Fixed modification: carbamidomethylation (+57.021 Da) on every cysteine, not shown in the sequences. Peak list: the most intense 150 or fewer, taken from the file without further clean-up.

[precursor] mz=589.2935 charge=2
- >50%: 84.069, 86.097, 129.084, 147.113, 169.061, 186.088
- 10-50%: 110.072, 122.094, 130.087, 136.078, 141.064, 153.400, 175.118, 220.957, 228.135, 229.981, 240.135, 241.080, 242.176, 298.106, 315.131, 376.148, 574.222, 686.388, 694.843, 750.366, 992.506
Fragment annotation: 147.113 = y1; 750.366 = y6; 992.506 = y8; 186.088 = b2; 315.131 = b3; 169.061 = b2-NH3; 298.106 = b3-NH3; 86.097 = imm(L/I)
First choice: GQEIDM[Oxidation]EVIK (confidence 0.90)
PTMs: oxidation on M6; Chemical formula: C49H84N12O19S; Explained intensity: 43%; Bond coverage: 4 of 9; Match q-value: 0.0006; Source protein: Phospho-2-dehydro-3-deoxyheptonate aldolase (SPD_1510, A0A0H2ZNQ6); Species: Streptococcus pneumoniae; Observed mass: 1176.572 Da; Order taken from the database: G1-Q2, D5-I9

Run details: Species in the dataset: Streptococcus pneumoniae TIGR4 and Streptococcus pneumoniae D39. The sample: strain: TIGR4; genotype: wild type; material: cell lysate; extract: size-exclusion fractions 4-5, >10 kDa, SDS-PAGE band. Digestion: trypsin. Spectrometer: Q Exactive HF.